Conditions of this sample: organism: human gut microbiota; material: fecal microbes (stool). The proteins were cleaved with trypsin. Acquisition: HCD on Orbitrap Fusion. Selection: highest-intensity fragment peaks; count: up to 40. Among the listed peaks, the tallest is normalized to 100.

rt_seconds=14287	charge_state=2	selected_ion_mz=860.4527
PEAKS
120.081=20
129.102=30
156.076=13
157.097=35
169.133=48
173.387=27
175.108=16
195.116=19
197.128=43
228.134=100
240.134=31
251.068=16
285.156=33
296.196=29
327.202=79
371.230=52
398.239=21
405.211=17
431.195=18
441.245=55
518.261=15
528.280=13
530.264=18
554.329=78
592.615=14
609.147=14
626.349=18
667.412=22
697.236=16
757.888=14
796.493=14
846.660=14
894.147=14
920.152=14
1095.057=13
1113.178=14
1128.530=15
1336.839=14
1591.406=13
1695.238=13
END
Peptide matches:
1) [Carbamyl]-IAVNILDYAVSM[Oxidation]PVVG: 90%
PTMs: carbamylation on the N-terminus and oxidation on M12 | Elemental formula: C77H126N18O24S | Monoisotopic mass: 1718.8913 Da | Precursor error: -0.3 ppm | Intensity explained: 63% | Order taken from the database: D7-S11, P13-V14, V15-G16
Interpreted peaks: y2 +VG (175.108) | y4 +PV (371.230) | y5 +M[Oxidation] (518.261) | b1 +[Carbamyl]-I (157.097) | b2 +A (228.134) | b3 +V (327.202) | b4 +N (441.245) | b5 +I (554.329) | b6 +L (667.412) | a1 (129.102) | internal PV-CO (169.133) | internal PV (197.128) | internal AVN (285.156) | internal PVV (296.196) | internal AVNI (398.239) | internal VSM[Oxidation]P (431.195)